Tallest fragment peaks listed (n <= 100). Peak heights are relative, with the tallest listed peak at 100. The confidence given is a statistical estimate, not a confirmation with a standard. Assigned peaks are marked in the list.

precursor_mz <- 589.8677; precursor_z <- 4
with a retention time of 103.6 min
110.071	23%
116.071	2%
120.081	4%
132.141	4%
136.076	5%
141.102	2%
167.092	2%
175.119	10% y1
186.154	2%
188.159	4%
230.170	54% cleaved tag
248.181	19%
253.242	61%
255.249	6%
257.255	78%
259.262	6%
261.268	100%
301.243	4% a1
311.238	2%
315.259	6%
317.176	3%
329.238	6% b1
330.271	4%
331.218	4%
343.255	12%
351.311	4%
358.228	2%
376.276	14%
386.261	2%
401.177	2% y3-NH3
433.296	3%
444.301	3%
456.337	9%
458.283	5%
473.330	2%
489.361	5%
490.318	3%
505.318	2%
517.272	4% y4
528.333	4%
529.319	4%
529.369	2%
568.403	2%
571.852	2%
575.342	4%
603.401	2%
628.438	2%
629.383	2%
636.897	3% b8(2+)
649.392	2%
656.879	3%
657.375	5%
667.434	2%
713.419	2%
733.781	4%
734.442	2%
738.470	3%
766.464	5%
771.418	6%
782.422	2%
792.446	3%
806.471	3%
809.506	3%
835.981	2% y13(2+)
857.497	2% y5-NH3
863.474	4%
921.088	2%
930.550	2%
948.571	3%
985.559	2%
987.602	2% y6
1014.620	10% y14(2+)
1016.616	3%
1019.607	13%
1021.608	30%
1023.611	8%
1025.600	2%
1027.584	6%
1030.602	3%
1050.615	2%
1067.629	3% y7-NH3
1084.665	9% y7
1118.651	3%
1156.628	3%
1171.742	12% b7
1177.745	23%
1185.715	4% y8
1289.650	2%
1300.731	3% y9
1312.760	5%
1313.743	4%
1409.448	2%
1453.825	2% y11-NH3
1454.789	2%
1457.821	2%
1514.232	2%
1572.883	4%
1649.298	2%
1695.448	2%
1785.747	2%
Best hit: [TMT6plex]-VK[TMT6plex]VTGLDTPIK[TMT6plex]VNER
Confidence in the match: good
Error: -1.7 ppm
Intensity explained: 18%
Backbone bonds with an ion: 8 of 14
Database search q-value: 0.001
Protein match: Calponin-homology (CH) domain-containing protein (MGAL_10B092334B, A0A8B6CDM1)
Protein positions: 913-927
Species: Mytilus galloprovincialis
Precursor neutral mass: 2355.442 Da
Order taken from the database: V3-L6, I10-K11, V12-E14

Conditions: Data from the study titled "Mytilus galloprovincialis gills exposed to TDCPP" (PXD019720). Sample: Mytilus galloprovincialis. Recorded for this sample: run type: fraction series; material: gills; mixed conditions: control, solvent control (acetone) and TDCPP 10 µg/L at 7 and 28 days; extract: high pH reversed-phase peptide fraction; fraction: fraction 7. Protein cleavage by trypsin. Instrument: LTQ Orbitrap Elite.